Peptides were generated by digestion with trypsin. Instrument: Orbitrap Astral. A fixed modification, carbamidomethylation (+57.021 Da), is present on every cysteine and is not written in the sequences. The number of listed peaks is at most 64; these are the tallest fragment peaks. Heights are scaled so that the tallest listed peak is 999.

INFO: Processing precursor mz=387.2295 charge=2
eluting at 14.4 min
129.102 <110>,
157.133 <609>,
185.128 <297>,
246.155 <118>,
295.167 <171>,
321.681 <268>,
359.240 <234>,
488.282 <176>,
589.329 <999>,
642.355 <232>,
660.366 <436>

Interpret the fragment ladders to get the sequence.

Neutral mass 772.444 Da (precursor m/z 387.2295, 2+).

From the C-terminus, the y series, with water plus one proton (19.018) as its origin:
y2 246.155: +227.137 = perhaps A + R, or L/I + N, or Q + V (order unknown)
y3 359.240: +113.085 = L/I
y4 488.282: +129.042 = E
y5 589.329: +101.047 = T
y6 660.366: +71.037 = A
From the last y ion to the whole peptide (MH+): 113.09 = L/I

Result: LATEL{227.137}, incomplete where a mass is shown. I and L are not distinguished.

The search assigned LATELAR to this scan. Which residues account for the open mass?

The gap of 227.137 is AR, calculated 227.138.
Whole peptide: calculated 772.444 Da, measured 772.444.

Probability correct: 99%
Peak assignments: y2 (246.155), y3 (359.240), y4 (488.282), y5 (589.329), y5^2 (295.167), y6 (660.366), b2 (185.128), y6-H2O (642.355), y6-H2O^2 (321.681), a2 (157.133)